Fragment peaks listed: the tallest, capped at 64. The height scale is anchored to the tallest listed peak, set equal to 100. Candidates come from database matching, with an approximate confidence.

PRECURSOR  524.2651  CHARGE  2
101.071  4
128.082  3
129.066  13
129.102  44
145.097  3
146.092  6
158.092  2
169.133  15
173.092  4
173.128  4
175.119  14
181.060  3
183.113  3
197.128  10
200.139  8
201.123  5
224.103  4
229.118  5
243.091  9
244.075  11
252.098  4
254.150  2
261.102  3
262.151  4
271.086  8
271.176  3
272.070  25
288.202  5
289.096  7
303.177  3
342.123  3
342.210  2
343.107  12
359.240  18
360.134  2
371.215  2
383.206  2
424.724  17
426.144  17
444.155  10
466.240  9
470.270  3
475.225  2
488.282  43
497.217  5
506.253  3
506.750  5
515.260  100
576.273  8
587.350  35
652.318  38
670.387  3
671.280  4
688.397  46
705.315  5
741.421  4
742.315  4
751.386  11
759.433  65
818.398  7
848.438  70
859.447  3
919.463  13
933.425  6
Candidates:
1. QC[+57.0215]ATVEALR: 99%
Mods: carbamidomethylation on C2 | Formula: C42H74N14O15S | Bonds covered: 8 of 8 | Source protein: 5,6-dihydroxyindole-2-carboxylic acid oxidase (TYRP1, P17643) | Position in protein: 29-37 | Residues whose order the peaks leave open: none
Marked peaks:
a(1) 101.071
AT-CO internal 145.097
y(1)-NH3 158.092
AT internal 173.092
TV-CO internal 173.128
y(1) 175.119
TV-H2O internal 183.113
TV internal 201.123
a(2) 261.102
b(2)-H2O 271.086
y(2)-NH3 271.176
b(2)-NH3 272.070
y(2) 288.202
b(2) 289.096
b(3)-H2O 342.123
y(3)-NH3 342.210
b(3)-NH3 343.107
y(3) 359.240
b(3) 360.134
y(7)-H2O²⁺ 371.215
b(4)-NH3 444.155
y(4)-H2O 470.270
y(4) 488.282
parent-H2O²⁺ 515.260
y(5) 587.350
y(6)-H2O 670.387
b(6)-H2O 671.280
y(6) 688.397
y(7)-H2O 741.421
b(7)-H2O 742.315
y(7) 759.433
y(8) 919.463
Another precursor seems to contribute: IDLETGENR (2+), giving b(2) 229.118, y(4) 475.225, y(5) 576.273, y(6) 705.315, y(7) 818.398, y(8) 933.425

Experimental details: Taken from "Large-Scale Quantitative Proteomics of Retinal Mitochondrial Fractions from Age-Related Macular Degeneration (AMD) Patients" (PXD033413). The biological material was derived from Homo sapiens. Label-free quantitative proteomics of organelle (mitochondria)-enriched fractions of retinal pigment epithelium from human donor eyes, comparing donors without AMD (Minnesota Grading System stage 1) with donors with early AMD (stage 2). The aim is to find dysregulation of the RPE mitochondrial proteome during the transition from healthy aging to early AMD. Sample conditions: material: retinal pigment epithelium, organelle-enriched fraction; clinical group: early AMD (Minnesota Grading System stage 2). Enzymatic digestion was performed using trypsin. Spectra were acquired on Orbitrap Fusion Lumos.